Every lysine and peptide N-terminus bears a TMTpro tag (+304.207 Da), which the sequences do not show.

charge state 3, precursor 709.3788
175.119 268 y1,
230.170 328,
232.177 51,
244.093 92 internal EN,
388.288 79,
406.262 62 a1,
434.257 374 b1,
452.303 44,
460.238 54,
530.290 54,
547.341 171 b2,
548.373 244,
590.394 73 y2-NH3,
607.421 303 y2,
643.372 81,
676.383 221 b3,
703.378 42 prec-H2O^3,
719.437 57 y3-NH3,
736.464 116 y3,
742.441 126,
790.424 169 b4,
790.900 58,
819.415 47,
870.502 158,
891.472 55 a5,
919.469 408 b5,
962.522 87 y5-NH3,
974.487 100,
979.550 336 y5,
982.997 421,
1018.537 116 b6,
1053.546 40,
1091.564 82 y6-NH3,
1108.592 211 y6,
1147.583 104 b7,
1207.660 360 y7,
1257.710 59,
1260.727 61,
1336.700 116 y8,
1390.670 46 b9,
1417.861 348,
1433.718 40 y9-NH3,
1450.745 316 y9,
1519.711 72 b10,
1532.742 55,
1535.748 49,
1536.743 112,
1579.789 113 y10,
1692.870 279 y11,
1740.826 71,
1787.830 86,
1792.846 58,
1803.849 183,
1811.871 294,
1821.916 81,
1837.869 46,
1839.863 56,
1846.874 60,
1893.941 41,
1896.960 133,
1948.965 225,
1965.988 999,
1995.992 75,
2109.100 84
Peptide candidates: {"ELENEVENEQ(deam)KR": 0.99}
Chemical formula: C77[13C]14H150N20[15N]4O33
Error: -0.1 ppm
Share of listed intensity explained: 48%
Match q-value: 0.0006

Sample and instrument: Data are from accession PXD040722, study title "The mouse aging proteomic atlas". In terms of species, the sample is from Mus musculus. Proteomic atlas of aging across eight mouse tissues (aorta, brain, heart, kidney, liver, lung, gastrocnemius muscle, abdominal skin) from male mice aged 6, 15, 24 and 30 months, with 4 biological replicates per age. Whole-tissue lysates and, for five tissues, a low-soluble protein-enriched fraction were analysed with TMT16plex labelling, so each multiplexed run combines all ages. Sample details: strain: C57BL/6J; genotype: wild type; mixed in run: ages 6, 15, 24 and 30 months. Proteolytic enzyme: trypsin. What were the spectra measured on? Orbitrap Fusion Lumos.